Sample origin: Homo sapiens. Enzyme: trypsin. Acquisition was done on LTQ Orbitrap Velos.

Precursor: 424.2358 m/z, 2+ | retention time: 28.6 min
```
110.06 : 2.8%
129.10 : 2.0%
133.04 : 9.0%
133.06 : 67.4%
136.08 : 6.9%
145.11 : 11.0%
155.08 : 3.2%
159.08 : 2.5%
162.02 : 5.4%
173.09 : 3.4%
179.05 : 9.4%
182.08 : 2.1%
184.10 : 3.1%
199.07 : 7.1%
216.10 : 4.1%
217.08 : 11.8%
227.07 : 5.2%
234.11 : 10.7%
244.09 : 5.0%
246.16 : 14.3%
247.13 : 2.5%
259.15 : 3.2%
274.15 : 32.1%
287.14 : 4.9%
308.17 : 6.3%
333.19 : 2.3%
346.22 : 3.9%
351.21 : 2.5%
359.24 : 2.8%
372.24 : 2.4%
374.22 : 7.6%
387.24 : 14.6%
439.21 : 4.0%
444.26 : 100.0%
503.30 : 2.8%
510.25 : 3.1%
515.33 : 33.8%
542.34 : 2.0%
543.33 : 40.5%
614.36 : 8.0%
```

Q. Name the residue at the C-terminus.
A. Asparagine, written N.

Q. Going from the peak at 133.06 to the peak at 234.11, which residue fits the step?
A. Peak-to-peak difference 101.05; matches threonine (T), residue mass 101.05.

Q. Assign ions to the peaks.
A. 133.06 (y(1) +N), 234.11 (y(2) +T), 274.15 (b(1) +[+144.1021]-E), 387.24 (b(2) +L), 444.26 (b(3) +G), 543.33 (b(4) +V), 614.36 (b(5) +A), 216.10 (y(2)-H2O), 217.08 (y(2)-NH3), 287.14 (y(3)-H2O), 246.16 (a(1)), 359.24 (a(2)), 515.33 (a(4)), 155.08 (int(AT-H2O)), 173.09 (int(AT))

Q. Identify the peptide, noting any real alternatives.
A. [+144.1021]-ELGVATN
Confidence in the match: 0.99
Could also be: none